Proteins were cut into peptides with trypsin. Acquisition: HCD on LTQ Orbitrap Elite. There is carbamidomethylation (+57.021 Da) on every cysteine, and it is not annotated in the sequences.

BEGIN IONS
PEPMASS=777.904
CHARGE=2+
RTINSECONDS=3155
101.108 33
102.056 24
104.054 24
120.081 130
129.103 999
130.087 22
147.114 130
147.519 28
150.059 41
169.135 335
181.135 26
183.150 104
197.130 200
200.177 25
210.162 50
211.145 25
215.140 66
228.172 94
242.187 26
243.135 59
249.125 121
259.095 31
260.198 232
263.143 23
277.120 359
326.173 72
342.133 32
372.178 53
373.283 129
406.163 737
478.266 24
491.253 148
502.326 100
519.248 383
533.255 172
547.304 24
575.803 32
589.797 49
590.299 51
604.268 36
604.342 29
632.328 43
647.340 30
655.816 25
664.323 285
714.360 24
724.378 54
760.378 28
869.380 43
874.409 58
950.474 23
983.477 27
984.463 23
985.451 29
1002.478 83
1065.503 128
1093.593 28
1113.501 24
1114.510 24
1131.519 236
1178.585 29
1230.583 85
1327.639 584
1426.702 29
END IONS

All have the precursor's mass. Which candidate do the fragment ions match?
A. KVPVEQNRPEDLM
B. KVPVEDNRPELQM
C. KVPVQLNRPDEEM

The answer is A.

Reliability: high
Peaks accounted for: 1327.639: y(11), 664.323: y(11)^2+, 1131.519: y(9), 228.172: b(2), 1230.583: y(10), 1002.478: y(8), 326.173: int(PVE), 874.409: y(7), 724.378: int(PVEQNR), 372.178: y(6)-17^2+, 210.162: b(2)-18, 150.059: y(1), 604.268: y(5), 101.108: a(1), 342.133: int(PED), 985.451: y(8)-17, 1426.702: y(12), 760.378: y(6), 200.177: a(2), 211.145: b(2)-17, 655.816: y(11)-17^2+, 1114.510: y(9)-18 isotope, 1113.501: y(9)-18, 102.056: immonium E, 104.054: immonium M, 984.463: y(8)-18, 263.143: y(2)